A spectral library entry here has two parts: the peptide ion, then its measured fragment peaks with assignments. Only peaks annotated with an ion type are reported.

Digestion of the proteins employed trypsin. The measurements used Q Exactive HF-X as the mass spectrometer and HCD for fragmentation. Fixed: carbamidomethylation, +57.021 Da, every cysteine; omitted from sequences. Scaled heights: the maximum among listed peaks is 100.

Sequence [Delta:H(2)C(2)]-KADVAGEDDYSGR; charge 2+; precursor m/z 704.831
127.125 / 18% = a1+
155.120 / 47% = b1+
175.121 / 14% = y1+
226.158 / 14% = b2+
341.186 / 28% = b3+
412.260 / 13% = a4+
440.254 / 34% = b4+
482.239 / 37% = y4+
511.290 / 14% = b5+
597.265 / 15% = y5+
696.315 / 100% = prec-NH3++
898.373 / 46% = y8+
927.411 / 10% = b9+
969.405 / 67% = y9+
1068.468 / 22% = y10+
1183.483 / 32% = y11+
1254.532 / 21% = y12+
Confidence: fairly confident